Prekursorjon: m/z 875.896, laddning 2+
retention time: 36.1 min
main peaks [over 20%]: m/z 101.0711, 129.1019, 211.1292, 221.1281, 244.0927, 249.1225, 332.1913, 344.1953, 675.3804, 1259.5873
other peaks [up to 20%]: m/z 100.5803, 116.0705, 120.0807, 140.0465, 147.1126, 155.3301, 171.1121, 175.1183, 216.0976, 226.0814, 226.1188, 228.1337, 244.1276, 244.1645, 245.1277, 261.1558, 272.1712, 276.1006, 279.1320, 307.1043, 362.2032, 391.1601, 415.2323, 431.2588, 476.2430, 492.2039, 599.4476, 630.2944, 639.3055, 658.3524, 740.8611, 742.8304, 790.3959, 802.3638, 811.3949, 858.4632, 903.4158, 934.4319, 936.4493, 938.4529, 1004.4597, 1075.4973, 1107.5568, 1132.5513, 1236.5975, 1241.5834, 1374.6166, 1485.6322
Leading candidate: TFQDPSATTYYNTNK - high
Modifications: none | Calculated mass: 1749.7846 Da | Matched intensity: 54% | Bonds covered: 12 of 14 | Precursor neutral mass: 1749.777 Da | Order not fixed by the main ion series: T1-F2, P5-S6
What each peak is: 147.1126 y1; 261.1558 y2; 362.2032 y3; 476.2430 y4; 639.3055 y5; 802.3638 y6; 903.4158 y7; 1004.4597 y8; 1075.4973 y9; 1259.5873 y11; 630.2944 y11 2+; 1374.6166 y12; 249.1225 b2; 492.2039 b4; 129.1019 y1-H2O; 244.1276 y2-NH3; 344.1953 y3-H2O; 1241.5834 y11-H2O; 1485.6322 y13-NH3; 742.8304 y13-H2O 2+; 221.1281 a2; 216.0976 NT internal; 244.0927 QD internal; 391.1601 FQD internal; 101.0711 Imm-Q; 120.0807 Imm-F

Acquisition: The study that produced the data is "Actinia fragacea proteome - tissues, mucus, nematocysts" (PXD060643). The sample is from Actinia fragacea. Conditions of this sample: material: nematocysts; extract: SDT buffer protein extract, trypsin digest. Peptides were generated by digestion with trypsin. These spectra were measured on Q Exactive HF.